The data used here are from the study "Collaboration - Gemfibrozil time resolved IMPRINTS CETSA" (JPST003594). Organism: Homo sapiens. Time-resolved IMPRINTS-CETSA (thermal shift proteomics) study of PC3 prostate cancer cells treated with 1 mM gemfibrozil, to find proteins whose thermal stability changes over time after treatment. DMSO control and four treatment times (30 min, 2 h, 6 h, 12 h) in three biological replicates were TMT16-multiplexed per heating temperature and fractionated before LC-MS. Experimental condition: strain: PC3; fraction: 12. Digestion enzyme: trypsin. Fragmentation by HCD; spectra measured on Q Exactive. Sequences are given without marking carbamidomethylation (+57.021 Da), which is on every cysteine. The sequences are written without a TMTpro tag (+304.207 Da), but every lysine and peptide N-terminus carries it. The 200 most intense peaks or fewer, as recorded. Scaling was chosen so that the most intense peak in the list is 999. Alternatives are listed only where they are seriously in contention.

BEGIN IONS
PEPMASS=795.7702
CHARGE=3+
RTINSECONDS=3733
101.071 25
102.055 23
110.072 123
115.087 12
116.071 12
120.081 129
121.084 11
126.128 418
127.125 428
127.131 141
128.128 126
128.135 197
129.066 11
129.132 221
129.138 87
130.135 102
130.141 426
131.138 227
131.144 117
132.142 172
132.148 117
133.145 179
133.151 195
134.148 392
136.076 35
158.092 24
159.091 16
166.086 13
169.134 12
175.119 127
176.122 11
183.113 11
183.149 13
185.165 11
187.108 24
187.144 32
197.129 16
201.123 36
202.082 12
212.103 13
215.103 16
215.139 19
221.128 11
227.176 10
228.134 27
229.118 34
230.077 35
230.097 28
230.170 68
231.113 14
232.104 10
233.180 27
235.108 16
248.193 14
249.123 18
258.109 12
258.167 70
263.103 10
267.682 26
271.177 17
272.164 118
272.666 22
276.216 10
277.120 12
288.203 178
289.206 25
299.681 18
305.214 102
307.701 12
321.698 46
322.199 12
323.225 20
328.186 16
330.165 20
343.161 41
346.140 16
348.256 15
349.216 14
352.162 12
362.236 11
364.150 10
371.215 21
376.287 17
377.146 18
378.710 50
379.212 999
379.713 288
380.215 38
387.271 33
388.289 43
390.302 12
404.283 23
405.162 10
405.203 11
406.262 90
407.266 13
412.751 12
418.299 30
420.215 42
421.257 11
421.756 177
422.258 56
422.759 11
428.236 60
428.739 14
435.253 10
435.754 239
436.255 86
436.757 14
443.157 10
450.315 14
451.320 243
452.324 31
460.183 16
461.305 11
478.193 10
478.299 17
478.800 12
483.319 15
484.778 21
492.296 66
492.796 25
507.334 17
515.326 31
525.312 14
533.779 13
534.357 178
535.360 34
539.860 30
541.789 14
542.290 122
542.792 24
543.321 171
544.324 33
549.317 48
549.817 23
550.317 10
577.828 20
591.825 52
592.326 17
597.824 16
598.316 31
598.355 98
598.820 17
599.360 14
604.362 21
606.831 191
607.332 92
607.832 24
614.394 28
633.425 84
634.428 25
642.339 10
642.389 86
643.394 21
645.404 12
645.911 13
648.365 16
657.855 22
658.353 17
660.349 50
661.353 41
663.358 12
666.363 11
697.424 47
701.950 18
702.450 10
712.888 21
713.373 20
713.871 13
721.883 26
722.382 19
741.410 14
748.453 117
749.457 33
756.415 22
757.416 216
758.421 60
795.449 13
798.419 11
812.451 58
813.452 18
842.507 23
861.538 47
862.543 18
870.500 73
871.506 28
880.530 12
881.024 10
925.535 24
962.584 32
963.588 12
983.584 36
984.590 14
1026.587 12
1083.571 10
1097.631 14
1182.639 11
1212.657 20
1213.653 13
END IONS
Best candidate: THVDILNDFTLDVM(ox)K
Assignment confidence: 0.99
Could also be: none
Modified residues: oxidation on M14; Intensity explained: 79%; Backbone bonds with an ion: 14 of 14; Neutral mass: 2384.289 Da
Peaks accounted for: {"110.072": "immonium H", "120.081": "immonium F", "121.084": "immonium F iso1", "126.128": "tag reporter", "127.125": "tag reporter", "127.131": "tag reporter", "128.128": "tag reporter", "128.135": "tag reporter", "129.132": "tag reporter", "129.138": "tag reporter", "130.135": "tag reporter", "130.141": "tag reporter", "131.138": "tag reporter", "131.144": "tag reporter", "132.142": "tag reporter", "132.148": "tag reporter", "133.145": "tag reporter", "133.151": "tag reporter", "134.148": "tag reporter", "187.108": "int(VD-CO)", "187.144": "int(TL-CO)", "197.129": "int(TL-H2O)", "201.123": "int(DI-CO)", "202.082": "int(ND-CO)", "215.103": "int(VD)", "215.139": "int(TL)", "221.128": "int(FT-CO)", "227.176": "int(IL)", "228.134": "int(LN)", "229.118": "int(DI)", "230.077": "int(ND)", "231.113": "int(FT-H2O)", "235.108": "int(DF-CO)", "249.123": "int(FT)", "263.103": "int(DF)", "267.682": "y(2)-CH4SO(2+)", "272.164": "b(2)(2+)", "272.666": "b(2)(2+) iso1", "299.681": "y(2)(2+)", "305.214": "cleaved tag", "321.698": "b(3)(2+)", "322.199": "b(3)(2+) iso1", "328.186": "int(VDI)", "330.165": "int(TLD)", "343.161": "int(LND)", "346.140": "int(DFT-H2O)", "349.216": "y(3)(2+)", "352.162": "int(HVD)", "364.150": "int(DFT)", "377.146": "int(NDF)", "379.212": "b(4)(2+)", "379.713": "b(4)(2+) iso1", "380.215": "b(4)(2+) iso2", "406.262": "b(1)", "407.266": "b(1) iso1", "435.754": "b(5)(2+)", "436.255": "b(5)(2+) iso1", "436.757": "b(5)(2+) iso2", "451.320": "y(1)", "452.324": "y(1) iso1", "478.193": "int(NDFT)", "492.296": "b(6)(2+)", "492.796": "b(6)(2+) iso1", "515.326": "a(2)", "525.312": "b(2)-H2O", "534.357": "y(2)-CH4SO", "535.360": "y(2)-CH4SO iso1", "543.321": "b(2)", "544.324": "b(2) iso1", "549.317": "b(7)(2+)", "549.817": "b(7)(2+) iso1", "550.317": "b(7)(2+) iso2", "597.824": "b(8)-H2O(2+)", "598.316": "b(8)-NH3(2+)", "598.355": "y(2)", "598.820": "b(8)-NH3(2+) iso1", "599.360": "y(2) iso1", "606.831": "b(8)(2+)", "607.332": "b(8)(2+) iso1", "607.832": "b(8)(2+) iso2", "614.394": "a(3)", "633.425": "y(3)-CH4SO", "634.428": "y(3)-CH4SO iso1", "642.389": "b(3)", "643.394": "b(3) iso1", "697.424": "y(3)", "721.883": "b(10)-H2O(2+)", "722.382": "b(10)-H2O(2+) iso1", "748.453": "y(4)-CH4SO", "749.457": "y(4)-CH4SO iso1", "757.416": "b(4)", "758.421": "b(4) iso1", "812.451": "y(4)", "813.452": "y(4) iso1", "842.507": "a(5)", "861.538": "y(5)-CH4SO", "862.543": "y(5)-CH4SO iso1", "870.500": "b(5)", "871.506": "b(5) iso1", "925.535": "y(5)", "962.584": "y(6)-CH4SO", "963.588": "y(6)-CH4SO iso1", "983.584": "b(6)", "984.590": "b(6) iso1", "1026.587": "y(6)", "1097.631": "b(7)", "1212.657": "b(8)", "1213.653": "b(8) iso1"}